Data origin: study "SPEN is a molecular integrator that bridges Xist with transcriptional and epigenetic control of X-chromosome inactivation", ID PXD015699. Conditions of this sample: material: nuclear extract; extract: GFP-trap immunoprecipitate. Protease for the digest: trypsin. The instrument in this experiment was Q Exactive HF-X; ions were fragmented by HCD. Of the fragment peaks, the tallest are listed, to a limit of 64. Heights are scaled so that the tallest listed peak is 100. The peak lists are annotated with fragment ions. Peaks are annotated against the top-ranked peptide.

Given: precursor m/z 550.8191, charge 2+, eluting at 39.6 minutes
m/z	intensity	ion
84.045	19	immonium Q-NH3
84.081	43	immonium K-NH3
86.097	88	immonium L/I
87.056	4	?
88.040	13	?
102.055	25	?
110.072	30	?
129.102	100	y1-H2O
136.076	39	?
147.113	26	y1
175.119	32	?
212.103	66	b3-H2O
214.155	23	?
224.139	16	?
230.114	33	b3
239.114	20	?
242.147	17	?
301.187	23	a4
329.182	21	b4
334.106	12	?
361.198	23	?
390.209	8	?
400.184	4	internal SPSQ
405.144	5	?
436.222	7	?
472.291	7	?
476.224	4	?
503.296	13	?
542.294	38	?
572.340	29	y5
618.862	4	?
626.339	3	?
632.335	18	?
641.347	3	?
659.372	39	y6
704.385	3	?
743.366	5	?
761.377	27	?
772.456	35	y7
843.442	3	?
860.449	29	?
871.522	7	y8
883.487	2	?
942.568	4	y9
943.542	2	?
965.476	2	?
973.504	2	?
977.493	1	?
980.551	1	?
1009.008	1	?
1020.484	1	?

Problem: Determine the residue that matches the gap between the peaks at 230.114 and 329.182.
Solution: gap=99.068; residue=valine (V); residue mass=99.068

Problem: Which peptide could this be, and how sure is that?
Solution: {"ASAVISPSQLK": "very strong, 99%"}
Probably mixed in: QLVEELQSR (2+), giving y1 175.119, y3 390.209, y4 503.296, y5 632.335, y6 761.377, y7 860.449